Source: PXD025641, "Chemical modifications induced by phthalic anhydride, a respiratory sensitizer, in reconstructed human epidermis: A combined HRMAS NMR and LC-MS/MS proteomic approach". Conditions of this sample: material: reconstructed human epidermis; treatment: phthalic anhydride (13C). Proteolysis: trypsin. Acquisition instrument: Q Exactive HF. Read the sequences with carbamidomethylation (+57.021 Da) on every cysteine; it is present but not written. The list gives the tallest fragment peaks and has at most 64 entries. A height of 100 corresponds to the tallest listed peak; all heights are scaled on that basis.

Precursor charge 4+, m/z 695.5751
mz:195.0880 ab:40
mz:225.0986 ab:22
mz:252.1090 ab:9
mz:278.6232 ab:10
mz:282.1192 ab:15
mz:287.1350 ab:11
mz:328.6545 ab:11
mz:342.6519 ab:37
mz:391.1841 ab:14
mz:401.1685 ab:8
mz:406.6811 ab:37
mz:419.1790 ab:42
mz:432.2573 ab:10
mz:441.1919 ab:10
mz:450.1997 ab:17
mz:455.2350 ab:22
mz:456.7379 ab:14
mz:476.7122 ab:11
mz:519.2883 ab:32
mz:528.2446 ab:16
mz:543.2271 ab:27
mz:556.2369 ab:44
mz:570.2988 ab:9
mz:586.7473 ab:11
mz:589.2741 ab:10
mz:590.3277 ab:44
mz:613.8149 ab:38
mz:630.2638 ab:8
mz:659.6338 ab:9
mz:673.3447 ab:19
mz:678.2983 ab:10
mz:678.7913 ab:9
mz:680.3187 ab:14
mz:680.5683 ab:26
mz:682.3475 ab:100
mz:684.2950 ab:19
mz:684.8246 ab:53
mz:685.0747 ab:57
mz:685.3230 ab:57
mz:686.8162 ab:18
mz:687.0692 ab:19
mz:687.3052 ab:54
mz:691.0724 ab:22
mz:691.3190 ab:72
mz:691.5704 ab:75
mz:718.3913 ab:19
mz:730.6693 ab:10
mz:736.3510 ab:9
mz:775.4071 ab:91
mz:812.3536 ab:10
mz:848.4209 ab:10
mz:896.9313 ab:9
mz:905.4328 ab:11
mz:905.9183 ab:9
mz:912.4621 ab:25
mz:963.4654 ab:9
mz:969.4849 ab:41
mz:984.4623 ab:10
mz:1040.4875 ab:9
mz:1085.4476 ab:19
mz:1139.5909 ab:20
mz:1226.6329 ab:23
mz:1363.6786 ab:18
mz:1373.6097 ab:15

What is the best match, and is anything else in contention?
#1 HGSHHQQSADSSR[+0.9840]HSGIGHGQASSAVR (90%)

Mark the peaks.
ion	m/z
b2	195.09
int SH	225.10
int GHG	252.11
b5(2+)	278.62
b3	282.12
int QSA	287.14
b6(2+)	342.65
a4	391.18
b4-H2O	401.17
b7(2+)	406.68
b4	419.18
y4	432.26
b8-H2O(2+)	441.19
b8(2+)	450.20
y14(3+)	455.24
y9(2+)	456.74
b9-H2O(2+)	476.71
y5	519.29
a5	528.24
b10(2+)	543.23
b5	556.24
y12(2+)	570.30
b11(2+)	586.75
y6	590.33
y13(2+)	613.81
b12(2+)	630.26
y14-H2O(2+)	673.34
y14(2+)	682.35
b6	684.30
p-H2O(4+)	691.07
p-NH3(4+)	691.32
p-NH3(4+)+i	691.57
y7	718.39
b21(3+)	730.67
y8	775.41
b7	812.35
y18-NH3(2+)	896.93
y18(2+)	905.43
y9	912.46
y10	969.48
y20(2+)	984.46
b10	1085.45
y12	1139.59
y13	1226.63
y14	1363.68

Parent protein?
Filaggrin (FLG, P20930), residues 2330 to 2356.

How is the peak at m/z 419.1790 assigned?
Ion: b4. m/z: 419.1790. Corresponds to the first 4 residues (HGSH), charge 1+.